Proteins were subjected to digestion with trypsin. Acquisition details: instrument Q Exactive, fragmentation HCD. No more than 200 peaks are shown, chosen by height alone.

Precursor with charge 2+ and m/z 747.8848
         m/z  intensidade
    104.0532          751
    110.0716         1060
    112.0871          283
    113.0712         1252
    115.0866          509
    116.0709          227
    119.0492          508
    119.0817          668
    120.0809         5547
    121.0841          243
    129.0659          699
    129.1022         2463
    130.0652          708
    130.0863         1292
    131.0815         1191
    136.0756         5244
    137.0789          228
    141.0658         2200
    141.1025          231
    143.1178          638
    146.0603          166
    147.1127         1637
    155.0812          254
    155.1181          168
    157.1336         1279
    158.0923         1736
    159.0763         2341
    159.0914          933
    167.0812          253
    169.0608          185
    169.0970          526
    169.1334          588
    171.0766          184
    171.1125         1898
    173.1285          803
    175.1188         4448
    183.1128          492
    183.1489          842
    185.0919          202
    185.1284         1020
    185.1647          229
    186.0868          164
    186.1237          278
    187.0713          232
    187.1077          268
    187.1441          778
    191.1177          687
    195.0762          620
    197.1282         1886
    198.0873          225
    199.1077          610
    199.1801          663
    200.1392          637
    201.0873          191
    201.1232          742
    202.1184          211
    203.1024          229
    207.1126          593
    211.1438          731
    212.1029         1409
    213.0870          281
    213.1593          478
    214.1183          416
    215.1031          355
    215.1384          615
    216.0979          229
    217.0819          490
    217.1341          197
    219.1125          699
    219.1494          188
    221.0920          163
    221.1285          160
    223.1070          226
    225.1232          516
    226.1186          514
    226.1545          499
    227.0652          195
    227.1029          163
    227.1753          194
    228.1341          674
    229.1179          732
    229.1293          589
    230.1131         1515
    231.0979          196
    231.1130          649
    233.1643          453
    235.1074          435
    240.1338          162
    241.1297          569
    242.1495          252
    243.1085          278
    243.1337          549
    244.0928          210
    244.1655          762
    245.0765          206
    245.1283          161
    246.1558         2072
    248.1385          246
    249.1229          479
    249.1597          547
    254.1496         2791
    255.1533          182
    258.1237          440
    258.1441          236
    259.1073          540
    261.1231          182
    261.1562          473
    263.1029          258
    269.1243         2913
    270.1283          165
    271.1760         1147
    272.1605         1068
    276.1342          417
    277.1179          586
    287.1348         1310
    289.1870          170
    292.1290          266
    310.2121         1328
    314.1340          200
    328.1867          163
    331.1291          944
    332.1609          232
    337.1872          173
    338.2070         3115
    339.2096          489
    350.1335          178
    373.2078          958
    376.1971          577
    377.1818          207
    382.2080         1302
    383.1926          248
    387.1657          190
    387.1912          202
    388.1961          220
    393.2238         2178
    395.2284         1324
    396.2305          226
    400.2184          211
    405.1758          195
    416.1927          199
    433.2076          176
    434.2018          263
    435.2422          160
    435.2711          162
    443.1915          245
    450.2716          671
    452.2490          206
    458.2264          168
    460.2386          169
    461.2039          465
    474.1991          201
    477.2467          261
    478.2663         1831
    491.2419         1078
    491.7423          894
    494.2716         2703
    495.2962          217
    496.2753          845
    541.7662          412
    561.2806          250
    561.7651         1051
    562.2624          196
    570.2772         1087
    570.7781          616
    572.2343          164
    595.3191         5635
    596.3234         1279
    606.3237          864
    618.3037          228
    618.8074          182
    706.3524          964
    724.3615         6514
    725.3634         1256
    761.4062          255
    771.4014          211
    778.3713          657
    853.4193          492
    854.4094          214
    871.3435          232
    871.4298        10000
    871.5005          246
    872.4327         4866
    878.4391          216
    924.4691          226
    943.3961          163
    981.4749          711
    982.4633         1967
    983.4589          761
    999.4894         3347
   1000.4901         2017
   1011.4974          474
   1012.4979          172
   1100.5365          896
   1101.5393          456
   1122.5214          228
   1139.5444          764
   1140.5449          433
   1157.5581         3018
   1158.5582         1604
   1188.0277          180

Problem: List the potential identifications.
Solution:
#1 (pyro)-QIIGTQFETTFAR	99%

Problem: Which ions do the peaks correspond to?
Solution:
y7	871.4298
y6	724.3615
y5	595.3191
Imm-F	120.0809
y7 iso1	872.4327
y1	175.1188
y8	999.4894
b3	338.2070
y10	1157.5581
internal GTQ-18	269.1243
internal IGT-18	254.1496
y4	494.2716
internal GT	159.0763
internal GT-18	141.0658
y3	393.2238
y2	246.1558
y8 iso1	1000.4901
y8-17	982.4633
internal IG	171.1125
a2	197.1282
b5-18	478.2663
y1-17	158.0923
y10 iso1	1158.5582
internal TQ	230.1131
internal TQ-18	212.1029
a3	310.2121
b4	395.2284
internal GTQ	287.1348
y5 iso1	596.3234
y6 iso1	725.3634
internal GT-28	131.0815
y10-18^2	570.2772
y8-18^2	491.2419
internal IGT	272.1605
y6-18	706.3524
y9	1100.5365
y8-18^2 iso1	491.7423
b6-18	606.3237
b5	496.2753
y10-18	1139.5444
y8-17 iso1	983.4589
y8-18	981.4749
internal FA	219.1125
internal FA-28	191.1177
internal II-28	199.1801
internal TF-18	231.1130
internal IG-28	143.1178
y10-18^2 iso1	570.7781
b2-18	207.1126
y2-17	229.1293
internal FE	277.1179
y3-17	376.1971
internal FE-18	259.1073
b2	225.1232
y7-18	853.4193
b3 iso1	339.2096
internal TF	249.1229
y9 iso1	1101.5393
y10-18 iso1	1140.5449
internal QF	276.1342
y9-18^2	541.7662
Imm-R-17	112.0871
internal ET-18	213.0870
internal GTQF	434.2018
y4-17	477.2467
internal QF-28	248.1385
Imm-F iso1	121.0841
internal TT	203.1024
b4 iso1	396.2305
y7-17	854.4094
internal TQ-28	202.1184
b7	771.4014
internal IGTQ	400.2184
internal TQF	377.1818
internal TT-18	185.0919
internal ET	231.0979
internal QFE	405.1758
internal II	227.1753
internal QFE-18	387.1657
internal IGT-18 iso1	255.1533
internal GTQ-18 iso1	270.1283
internal TF-28	221.1285

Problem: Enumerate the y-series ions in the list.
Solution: y1, y2, y3, y4, y5, y6, y7, y8, y9 and y10.